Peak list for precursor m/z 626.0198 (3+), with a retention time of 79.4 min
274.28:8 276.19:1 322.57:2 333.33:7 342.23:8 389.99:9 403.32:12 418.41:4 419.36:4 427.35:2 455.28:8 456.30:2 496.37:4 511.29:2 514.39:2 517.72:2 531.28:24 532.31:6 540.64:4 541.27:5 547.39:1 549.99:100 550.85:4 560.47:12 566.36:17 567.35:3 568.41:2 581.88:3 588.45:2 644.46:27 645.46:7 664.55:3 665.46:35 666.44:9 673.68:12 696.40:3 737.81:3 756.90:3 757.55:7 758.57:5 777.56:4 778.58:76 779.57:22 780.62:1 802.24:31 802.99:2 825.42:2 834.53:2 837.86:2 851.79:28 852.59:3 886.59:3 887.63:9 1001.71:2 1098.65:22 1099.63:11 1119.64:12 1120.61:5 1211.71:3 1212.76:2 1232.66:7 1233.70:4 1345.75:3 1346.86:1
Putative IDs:
* [+304.2054]-NFVLPDEIIQEVR [0.99]
Modified residues: an iTRAQ 8-plex tag on the N-terminus | Chemical formula: C78[13C]7H138N21[15N]O25 | Monoisotopic mass: 1875.0409 Da | Mass error: -1.8 ppm | Intensity explained: 83% | Bonds covered: 11 of 12 | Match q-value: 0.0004 | From protein: RCG38412, isoform CRA_f (Mrgbp, A6KM93) | Location: 104-116 | Precursor neutral mass: 1875.038 Da
Ions assigned:
274.28 8 y2
276.19 1 unknown
322.57 2 unknown
333.33 7 unknown
342.23 8 unknown
389.99 9 b4(2+)
403.32 12 y3
418.41 4 unknown
419.36 4 b1
427.35 2 unknown
455.28 8 unknown
456.30 2 unknown
496.37 4 unknown
511.29 2 unknown
514.39 2 unknown
517.72 2 unknown
531.28 24 y4
532.31 6 y4+i
540.64 4 unknown
541.27 5 unknown
547.39 1 unknown
549.99 100 y9(2+)
550.85 4 unknown
560.47 12 b7(2+)
566.36 17 b2
567.35 3 b2+i
568.41 2 unknown
581.88 3 unknown
588.45 2 unknown
644.46 27 y5
645.46 7 y5+i
664.55 3 b9-18(2+)
665.46 35 b3
666.44 9 b3+i
673.68 12 b9(2+)
696.40 3 unknown
737.81 3 unknown
756.90 3 unknown
757.55 7 y6
758.57 5 unknown
777.56 4 unknown
778.58 76 b4
779.57 22 b4+i
780.62 1 unknown
802.24 31 b11(2+)
802.99 2 unknown
825.42 2 unknown
834.53 2 unknown
837.86 2 unknown
851.79 28 b12(2+)
852.59 3 unknown
886.59 3 y7
887.63 9 unknown
1001.71 2 unknown
1098.65 22 y9
1099.63 11 y9+i
1119.64 12 b7
1120.61 5 b7+i
1211.71 3 y10
1212.76 2 y10+i
1232.66 7 b8
1233.70 4 b8+i
1345.75 3 b9
1346.86 1 b9+i

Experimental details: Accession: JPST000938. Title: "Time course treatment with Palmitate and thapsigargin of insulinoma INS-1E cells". organism=Rattus rattus. Digestion: trypsin. Spectra from LTQ Orbitrap Velos, fragmentation method CID. Fragment m/z values are accurate only to about 0.5.